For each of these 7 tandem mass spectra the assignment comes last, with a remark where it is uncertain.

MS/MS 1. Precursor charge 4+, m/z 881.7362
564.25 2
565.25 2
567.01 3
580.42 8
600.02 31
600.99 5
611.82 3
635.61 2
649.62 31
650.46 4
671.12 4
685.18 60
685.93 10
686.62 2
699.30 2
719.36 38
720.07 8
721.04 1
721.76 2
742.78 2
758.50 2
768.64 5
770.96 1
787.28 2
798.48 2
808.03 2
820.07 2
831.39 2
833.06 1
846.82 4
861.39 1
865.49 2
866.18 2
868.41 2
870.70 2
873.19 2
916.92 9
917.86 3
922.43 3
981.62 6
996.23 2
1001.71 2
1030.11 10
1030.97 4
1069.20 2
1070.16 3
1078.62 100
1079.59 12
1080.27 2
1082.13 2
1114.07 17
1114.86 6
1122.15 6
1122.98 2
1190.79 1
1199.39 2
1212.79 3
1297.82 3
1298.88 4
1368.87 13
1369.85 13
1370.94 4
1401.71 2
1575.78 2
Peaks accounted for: none
Match: no confident match

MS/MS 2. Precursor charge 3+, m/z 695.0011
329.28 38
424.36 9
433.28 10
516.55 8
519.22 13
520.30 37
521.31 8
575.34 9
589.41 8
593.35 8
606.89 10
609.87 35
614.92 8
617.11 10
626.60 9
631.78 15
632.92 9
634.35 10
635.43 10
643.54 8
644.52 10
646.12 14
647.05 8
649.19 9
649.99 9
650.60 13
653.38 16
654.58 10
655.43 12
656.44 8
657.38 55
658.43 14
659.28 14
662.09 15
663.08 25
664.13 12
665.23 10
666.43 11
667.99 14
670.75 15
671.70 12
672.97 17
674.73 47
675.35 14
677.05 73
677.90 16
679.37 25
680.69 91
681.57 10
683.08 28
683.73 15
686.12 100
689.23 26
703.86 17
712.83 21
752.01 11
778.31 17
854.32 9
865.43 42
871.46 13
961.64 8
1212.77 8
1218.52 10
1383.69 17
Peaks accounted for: 657.38 y7; 865.43 b7; 329.28 y7^2; 520.30 y6; 609.87 y12^2; 689.23 parent-H2O^3; 778.31 b6; 653.38 y13^2; 658.43 y7 M+1; 871.46 y9; 1218.52 y12; 606.89 b10^2; 635.43 b11^2; 854.32 b15^2 or y9-NH3; 575.34 b4-H2O; 1212.77 b10; 593.35 b4; 589.41 b16^3; 521.31 y6 M+1
Match: [TMTpro]-GSGSGQSPSYGR[Deamidated]HGSGSGR
Assignment confidence: weak, 40%

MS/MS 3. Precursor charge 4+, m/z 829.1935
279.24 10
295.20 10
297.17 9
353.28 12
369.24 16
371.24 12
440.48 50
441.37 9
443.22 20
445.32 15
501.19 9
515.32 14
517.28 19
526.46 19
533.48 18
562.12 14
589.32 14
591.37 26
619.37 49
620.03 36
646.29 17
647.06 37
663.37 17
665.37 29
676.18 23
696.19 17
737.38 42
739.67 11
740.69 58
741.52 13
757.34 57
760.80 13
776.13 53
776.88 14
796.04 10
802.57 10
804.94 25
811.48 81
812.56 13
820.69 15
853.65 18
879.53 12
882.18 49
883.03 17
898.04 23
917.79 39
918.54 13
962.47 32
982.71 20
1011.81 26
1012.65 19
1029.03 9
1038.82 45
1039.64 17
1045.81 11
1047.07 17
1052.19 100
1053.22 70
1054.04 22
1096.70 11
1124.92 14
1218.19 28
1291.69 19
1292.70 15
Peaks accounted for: 740.69 b8^2; 776.13 b9^2; 440.48 y6^2; 619.37 b6^2; 882.18 y15^2; 1038.82 y18^2; 737.38 b1; 917.79 y16^2; 962.47 b13^2; 1011.81 b14^2; 676.18 b7^2; 1291.69 y10; 526.46 b4^2; 853.65 y14^2; 533.48 y8^2; 1047.07 b23^3; 369.24 b1^2; 1292.70 y10 M+1; 562.12 b5^2; 1124.92 b16^2; 760.80 y12^2; 879.53 y6
Match: [TMTpro]-K[TMTpro]GQEADLEAGGEEVPEAN[Deamidated]GSAGK[TMTpro]R isolated at M+1
Assignment confidence: strong, 90%
Organism: Homo sapiens

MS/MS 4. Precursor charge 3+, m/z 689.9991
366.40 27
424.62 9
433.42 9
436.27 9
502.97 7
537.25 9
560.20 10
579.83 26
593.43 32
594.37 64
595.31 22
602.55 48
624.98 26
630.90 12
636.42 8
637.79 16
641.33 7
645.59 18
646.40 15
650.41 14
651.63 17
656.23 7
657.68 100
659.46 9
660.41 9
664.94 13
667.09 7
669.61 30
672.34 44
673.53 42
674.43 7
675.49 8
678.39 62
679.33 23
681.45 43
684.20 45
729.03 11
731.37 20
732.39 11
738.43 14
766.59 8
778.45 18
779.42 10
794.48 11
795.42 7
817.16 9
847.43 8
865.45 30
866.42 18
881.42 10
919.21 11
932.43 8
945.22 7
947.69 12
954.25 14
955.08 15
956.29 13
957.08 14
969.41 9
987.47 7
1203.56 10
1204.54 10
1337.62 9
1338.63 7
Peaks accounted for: 594.37 y6; 602.55 y12^2; 684.20 parent-H2O^3; 593.43 b4; 865.45 b7; 669.61 b12^2; 366.40 y7^2; 595.31 y6 M+1; 731.37 y7; 778.45 b6; 866.42 b7 M+1; 650.41 b5; 947.69 b18^2; 919.21 b17^2; 732.39 y7 M+1; 729.03 b13-H2O^2; 779.42 b6 M+1; 1203.56 y12; 817.16 b15^2; 436.27 y4; 537.25 y5; 1337.62 b12; 766.59 b14^2; 847.43 b7-H2O; 1338.63 b12 M+1
Match: [TMTpro]-GSGSGQSP[Oxidation]SSGQHGTGFGR
Assignment confidence: weak, 55%

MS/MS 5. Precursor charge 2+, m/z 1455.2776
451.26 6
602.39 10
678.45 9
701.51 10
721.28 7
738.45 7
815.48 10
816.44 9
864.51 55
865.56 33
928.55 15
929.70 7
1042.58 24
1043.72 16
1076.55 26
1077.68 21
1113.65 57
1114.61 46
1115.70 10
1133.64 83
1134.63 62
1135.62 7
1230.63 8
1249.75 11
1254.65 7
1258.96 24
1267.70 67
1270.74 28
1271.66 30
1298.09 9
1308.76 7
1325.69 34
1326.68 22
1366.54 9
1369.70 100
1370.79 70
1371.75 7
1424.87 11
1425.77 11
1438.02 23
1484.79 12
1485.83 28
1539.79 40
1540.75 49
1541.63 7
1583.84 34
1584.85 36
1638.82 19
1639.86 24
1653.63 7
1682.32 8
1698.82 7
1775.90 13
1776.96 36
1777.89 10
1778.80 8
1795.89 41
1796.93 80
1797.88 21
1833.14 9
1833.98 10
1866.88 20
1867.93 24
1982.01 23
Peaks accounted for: 1369.70 y9; 1133.64 y7; 1370.79 y9 M+1; 1134.63 y7 M+1; 1113.65 b8; 864.51 y4; 1114.61 b8 M+1; 1795.89 y13; 1539.79 b12; 1584.85 y11 M+1; 1583.84 y11; 1325.69 b10; 865.56 y4 M+1; 1270.74 y8; 1076.55 y6; 1042.58 b7; 1639.86 b13 M+1; 1867.93 y14 M+1; 1326.68 b10 M+1; 1077.68 y6 M+1; 1866.88 y14; 1638.82 b13; 1043.72 b7 M+1; 928.55 b6; 1775.90 b14; 1484.79 y10; 1425.77 b11 M+1; 1424.87 b11; 701.51 b4; 815.48 b5; 602.39 b3; 678.45 y3; 1698.82 y12; 929.70 b6 M+1; 1308.76 b10-NH3; 451.26 y1
Match: [TMTpro]-APEVNLNAPDVDVHGPDWNLK[TMTpro] isolated at M+1
Assignment confidence: strong, 85%
Alternatives: [TMTpro]-APEVNLN[Deamidated]APDVDVHGPDWNLK[TMTpro] - very weak, 10%
Organism: Homo sapiens

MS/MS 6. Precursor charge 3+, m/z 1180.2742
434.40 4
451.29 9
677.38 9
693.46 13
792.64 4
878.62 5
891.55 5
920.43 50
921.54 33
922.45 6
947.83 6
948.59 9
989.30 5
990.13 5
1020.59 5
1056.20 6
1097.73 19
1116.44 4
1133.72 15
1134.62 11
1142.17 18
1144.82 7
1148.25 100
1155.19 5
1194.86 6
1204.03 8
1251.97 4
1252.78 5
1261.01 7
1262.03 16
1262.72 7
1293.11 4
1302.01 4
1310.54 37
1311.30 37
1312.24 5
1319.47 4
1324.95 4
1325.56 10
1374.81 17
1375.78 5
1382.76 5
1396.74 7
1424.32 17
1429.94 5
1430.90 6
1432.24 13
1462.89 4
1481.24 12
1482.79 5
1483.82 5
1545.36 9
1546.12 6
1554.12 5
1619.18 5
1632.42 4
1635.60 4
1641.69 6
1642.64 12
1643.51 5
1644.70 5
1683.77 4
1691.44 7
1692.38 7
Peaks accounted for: 920.43 b7; 1310.54 y16^2; 921.54 b7 M+1; 1374.81 b20-H3PO4^2; 1262.03 y15^2; 1133.72 y7; 693.46 y3; 1481.24 y20^2; 1134.62 y7 M+1; 1325.56 b19-H3PO4^2; 677.38 b4; 451.29 y1; 1252.78 y15-H2O^2; 891.55 y5; 989.30 b13-H3PO4^2; 1382.76 y19-H3PO4^2; 1020.59 y6; 792.64 y4
Match: [TMTpro]-ESGVAGDPWK[TMTpro]EET[Phospho]DTDLEVVLEK[TMTpro]
Assignment confidence: weak, 55%
Alternatives: [TMTpro]-ESGVAGDPWK[TMTpro]EETDT[Phospho]DLEVVLEK[TMTpro] - weak, 40%
Organism: Homo sapiens

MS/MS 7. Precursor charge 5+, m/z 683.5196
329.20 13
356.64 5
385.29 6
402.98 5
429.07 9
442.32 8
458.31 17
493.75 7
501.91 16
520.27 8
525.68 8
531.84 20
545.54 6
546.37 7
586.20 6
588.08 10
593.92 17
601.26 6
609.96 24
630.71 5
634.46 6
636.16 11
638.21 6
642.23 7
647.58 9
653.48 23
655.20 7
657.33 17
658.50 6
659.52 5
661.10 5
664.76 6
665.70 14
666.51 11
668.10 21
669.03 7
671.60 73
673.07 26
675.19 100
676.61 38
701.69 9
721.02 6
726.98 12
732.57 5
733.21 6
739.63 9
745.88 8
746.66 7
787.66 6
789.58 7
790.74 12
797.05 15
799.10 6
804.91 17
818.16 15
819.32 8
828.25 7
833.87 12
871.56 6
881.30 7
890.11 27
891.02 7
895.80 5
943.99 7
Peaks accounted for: 890.11 y19^2 or b16^2; 657.33 y7; 458.31 b7^2; 593.92 y19^3 or b16^3; 501.91 b8^2; 818.16 y17^2 or b14^2; 329.20 y7^2; 647.58 b11^2; 745.88 y15^2; 520.27 y6; 442.32 b1; 789.58 y16^2; 658.50 y7 M+1; 586.20 b3
Match: [TMTpro]-HGSGSGQSPGHGQRGSGSGQ[Deamidated]SPSYGRHGSGSGR isolated at M+1
Assignment confidence: weak, 45%
Alternatives: [TMTpro]-HGSGSGQSPGHGQ[Deamidated]RGSGSGQSPSYGRHGSGSGR isolated at M+1 - very weak, 5%; [TMTpro]-HGSGSGQSPGHGQRGSGSGQSPSYGRHGSGSGR isolated at M+2 - very weak, 5%

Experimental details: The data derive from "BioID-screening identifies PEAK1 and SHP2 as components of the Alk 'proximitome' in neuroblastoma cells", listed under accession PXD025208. The material is from Homo sapiens. Recorded for this sample: strain: neuroblastoma cell line expressing inducible ALK-BirA*; material: cells; extract: streptavidin pull-down of biotinylated proteins. Protein digestion was performed with trypsin. Acquisition details: instrument Orbitrap Fusion Lumos, fragmentation CID. Fragment tolerance: 0.5 m/z.